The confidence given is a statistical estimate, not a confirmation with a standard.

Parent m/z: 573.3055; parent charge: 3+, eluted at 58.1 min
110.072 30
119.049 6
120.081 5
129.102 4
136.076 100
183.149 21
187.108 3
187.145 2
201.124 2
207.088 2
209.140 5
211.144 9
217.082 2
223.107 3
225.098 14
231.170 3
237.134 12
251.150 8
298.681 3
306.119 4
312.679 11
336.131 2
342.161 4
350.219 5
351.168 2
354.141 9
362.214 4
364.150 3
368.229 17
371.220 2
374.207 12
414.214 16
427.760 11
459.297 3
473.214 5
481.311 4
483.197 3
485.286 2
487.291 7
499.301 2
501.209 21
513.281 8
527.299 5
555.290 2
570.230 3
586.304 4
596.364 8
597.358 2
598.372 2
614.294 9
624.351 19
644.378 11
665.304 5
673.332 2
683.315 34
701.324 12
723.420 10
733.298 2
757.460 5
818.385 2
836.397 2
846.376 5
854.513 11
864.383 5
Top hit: HSEFISYPIYLHVL (99%)
Monoisotopic mass: 1716.8875 Da
Error: +4.1 ppm
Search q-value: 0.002
Observed mass: 1716.895 Da
Fragment assignments:
ion	m/z
immonium H	110.072
immonium F	120.081
immonium Y	136.076
internal-PI-CO	183.149
internal-IS	201.124
b2-H2O	207.088
internal-HV-CO	209.140
internal-PI	211.144
internal-SE	217.082
b2	225.098
y2	231.170
internal-HV	237.134
internal-LH	251.150
b3-H2O	336.131
b6-H2O^2+	342.161
y3-H2O	350.219
b6^2+	351.168
b3	354.141
internal-SEF	364.150
y3	368.229
internal-YPI	374.207
internal-YLH	414.214
y7^2+	427.760
a4	473.214
y4	481.311
b4-H2O	483.197
internal-PIYL	487.291
b4	501.209
internal-YLHV	513.281
internal-IYLH	527.299
b5	614.294
internal-PIYLH	624.351
y5	644.378
a6	673.332
b6-H2O	683.315
b6	701.324
internal-PIYLHV	723.420
y6	757.460
a7	836.397
b7-H2O	846.376
y7	854.513
b7	864.383

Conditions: Digestion of the proteins employed trypsin. The measurements used Q Exactive as the mass spectrometer and HCD for fragmentation.